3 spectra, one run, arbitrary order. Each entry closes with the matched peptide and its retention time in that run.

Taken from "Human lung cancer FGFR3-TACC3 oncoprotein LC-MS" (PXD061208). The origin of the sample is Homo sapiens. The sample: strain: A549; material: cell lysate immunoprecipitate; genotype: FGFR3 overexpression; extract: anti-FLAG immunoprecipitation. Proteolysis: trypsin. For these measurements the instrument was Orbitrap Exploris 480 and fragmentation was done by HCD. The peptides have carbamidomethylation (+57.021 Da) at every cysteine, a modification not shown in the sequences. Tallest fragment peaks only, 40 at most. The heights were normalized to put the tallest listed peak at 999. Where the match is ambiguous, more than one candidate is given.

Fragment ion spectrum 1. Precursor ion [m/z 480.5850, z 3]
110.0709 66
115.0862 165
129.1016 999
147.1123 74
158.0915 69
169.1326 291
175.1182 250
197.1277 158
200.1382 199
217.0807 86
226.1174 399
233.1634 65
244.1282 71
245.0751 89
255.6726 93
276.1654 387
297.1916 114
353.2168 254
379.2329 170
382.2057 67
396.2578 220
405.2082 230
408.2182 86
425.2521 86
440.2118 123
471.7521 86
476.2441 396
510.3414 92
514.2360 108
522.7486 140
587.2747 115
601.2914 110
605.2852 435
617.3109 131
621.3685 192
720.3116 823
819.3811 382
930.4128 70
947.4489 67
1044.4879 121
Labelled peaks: y1+ +R (175.12), y2+ +T (276.17), y3+ +E (405.21), y4+ +A (476.24), y5+ +E (605.29), y6+ +D (720.31), y7+ +V (819.38), y9+ +PQ (1044.49), y9++ (522.75), b2+ +AK (200.14), b3+ +P (297.19), b4+ +V (396.26), b6+ +PQ (621.37), y1-NH3+ (158.09), y5-H2O+ (587.27), y8-NH3+ (930.41), y9-NH3++ (514.24), b4-NH3+ (379.23), int PV-CO (169.13), int PV (197.13), int DE-CO (217.08), int PQ (226.12), int DE (245.08), int PQVD (440.21)
Assignment: AKPVPQVDEAETR
Assignment confidence: very high
Retention time: 21.2 min

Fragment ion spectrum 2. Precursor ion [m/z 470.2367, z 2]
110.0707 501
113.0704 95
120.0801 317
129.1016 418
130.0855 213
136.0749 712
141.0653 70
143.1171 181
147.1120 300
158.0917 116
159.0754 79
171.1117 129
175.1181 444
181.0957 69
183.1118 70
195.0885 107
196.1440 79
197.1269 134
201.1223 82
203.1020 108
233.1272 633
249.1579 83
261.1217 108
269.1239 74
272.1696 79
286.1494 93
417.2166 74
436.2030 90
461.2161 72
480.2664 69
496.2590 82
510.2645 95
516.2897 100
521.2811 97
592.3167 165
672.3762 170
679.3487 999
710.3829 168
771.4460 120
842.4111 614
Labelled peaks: y1+ +R (175.12), y4+ +AFQ (521.28), y5+ +A (592.32), y6+ +S (679.35), y7+ +Y (842.41), b2+ +PY (261.12), y1-NH3+ (158.09), y2-NH3+ (286.15), a2+ (233.13), int SA-H2O (141.07), int SA (159.08), immonium F (120.08), immonium Y (136.07)
Assignment: PYSAAFQR
Assignment confidence: very high
Retention time: 24.9 min

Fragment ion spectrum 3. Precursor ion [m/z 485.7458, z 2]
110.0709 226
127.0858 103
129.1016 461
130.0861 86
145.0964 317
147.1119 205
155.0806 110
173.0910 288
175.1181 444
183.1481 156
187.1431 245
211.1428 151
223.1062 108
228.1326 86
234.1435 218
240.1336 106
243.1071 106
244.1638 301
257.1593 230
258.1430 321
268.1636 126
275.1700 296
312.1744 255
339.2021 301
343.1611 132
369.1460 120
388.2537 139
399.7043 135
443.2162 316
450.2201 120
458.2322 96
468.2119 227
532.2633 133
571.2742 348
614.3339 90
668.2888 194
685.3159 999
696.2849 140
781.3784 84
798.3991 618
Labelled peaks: y1+ +R (175.12), y2+ +H (312.17), y3+ +M (443.22), y4+ +Q (571.27), y5+ +N (685.32), y5++ (343.16), y6+ +L (798.40), y6++ (399.70), b2+ +AT (173.09), y5-NH3+ (668.29), y6-NH3+ (781.38), b2-H2O+ (155.08), b3-H2O+ (268.16), a2+ (145.10), int LN (228.13), int NQ (243.11), immonium H (110.07)
Assignment: ATLNQMHR
Assignment confidence: very high
Retention time: 16.0 min